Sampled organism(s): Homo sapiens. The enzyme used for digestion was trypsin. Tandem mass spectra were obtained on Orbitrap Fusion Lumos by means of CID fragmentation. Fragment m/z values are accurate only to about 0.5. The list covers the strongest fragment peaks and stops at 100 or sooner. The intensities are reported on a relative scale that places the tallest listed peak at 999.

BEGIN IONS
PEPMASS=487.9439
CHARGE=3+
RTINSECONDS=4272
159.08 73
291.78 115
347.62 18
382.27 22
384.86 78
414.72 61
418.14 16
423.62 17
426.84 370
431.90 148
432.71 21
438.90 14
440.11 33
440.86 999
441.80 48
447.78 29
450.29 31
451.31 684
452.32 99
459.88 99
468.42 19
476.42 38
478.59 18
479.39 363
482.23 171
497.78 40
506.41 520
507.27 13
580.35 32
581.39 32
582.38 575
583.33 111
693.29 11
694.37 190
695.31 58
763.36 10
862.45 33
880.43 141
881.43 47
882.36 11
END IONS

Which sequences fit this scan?
(tmtpro)-AFGNSTEK(tmtpro)
P(correct): 0.95

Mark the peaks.
b5-H2O++ = 382.27, y4++ = 384.86, y1+ = 451.31, y1+ isotope = 452.32, parent-H2O+++ = 482.23, b7++ = 506.41, b4+ = 694.37, b4+ isotope = 695.31